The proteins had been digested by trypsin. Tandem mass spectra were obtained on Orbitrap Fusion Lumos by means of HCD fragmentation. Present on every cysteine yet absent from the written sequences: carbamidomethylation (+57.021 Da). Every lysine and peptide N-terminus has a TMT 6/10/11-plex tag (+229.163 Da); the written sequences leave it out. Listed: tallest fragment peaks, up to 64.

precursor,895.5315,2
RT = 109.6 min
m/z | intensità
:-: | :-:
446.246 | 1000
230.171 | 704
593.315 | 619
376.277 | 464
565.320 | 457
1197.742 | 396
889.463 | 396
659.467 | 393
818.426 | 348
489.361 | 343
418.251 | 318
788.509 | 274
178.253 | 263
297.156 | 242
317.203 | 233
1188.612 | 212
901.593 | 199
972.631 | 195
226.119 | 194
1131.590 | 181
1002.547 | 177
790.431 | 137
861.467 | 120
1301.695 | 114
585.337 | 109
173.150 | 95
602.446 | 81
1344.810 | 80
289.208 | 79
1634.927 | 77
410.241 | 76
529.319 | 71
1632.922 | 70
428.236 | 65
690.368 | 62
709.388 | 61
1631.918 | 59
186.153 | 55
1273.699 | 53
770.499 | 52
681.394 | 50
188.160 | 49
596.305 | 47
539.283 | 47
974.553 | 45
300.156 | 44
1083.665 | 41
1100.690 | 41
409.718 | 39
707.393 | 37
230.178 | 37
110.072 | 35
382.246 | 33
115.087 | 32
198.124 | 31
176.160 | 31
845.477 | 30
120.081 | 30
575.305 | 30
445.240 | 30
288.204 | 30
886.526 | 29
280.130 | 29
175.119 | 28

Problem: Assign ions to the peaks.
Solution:
376.28	y1 +K
489.36	y2 +L
602.45	y3 +I
659.47	y4 +G
788.51	y5 +E
901.59	y6 +I
972.63	y7 +A
1100.69	y8 +Q
1197.74	y9 +P
1344.81	y10 +F
317.20	b1 +S
446.25	b2 +E
593.32	b3 +F
690.37	b4 +P
818.43	b5 +Q
889.46	b6 +A
1002.55	b7 +I
1131.59	b8 +E
1188.61	b9 +G
1301.70	b10 +I
770.50	y5-H2O
1083.67	y8-NH3
428.24	b2-H2O
575.31	b3-H2O
289.21	a1
418.25	a2
565.32	a3
790.43	a5
861.47	a6
974.55	a7
1273.70	a10
886.53	p-H2O++
198.12	internal-PQ-CO
226.12	internal-PQ
297.16	internal-PQA
300.16	internal-IEG
410.24	internal-PQAI
539.28	internal-PQAIE
596.31	internal-PQAIEG
120.08	immonium F
230.17	tag ion

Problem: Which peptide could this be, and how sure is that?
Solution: SEFPQAIEGILK
Confidence in the match: confident

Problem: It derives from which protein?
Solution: D-lactate dehydrogenase (Cytochrome) (Dhaf_4382, B8FVI5), residues 346 to 357.

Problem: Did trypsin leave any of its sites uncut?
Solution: No site was missed.

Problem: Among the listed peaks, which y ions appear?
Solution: y1, y2, y3, y4, y5, y6, y7, y8, y9 and y10.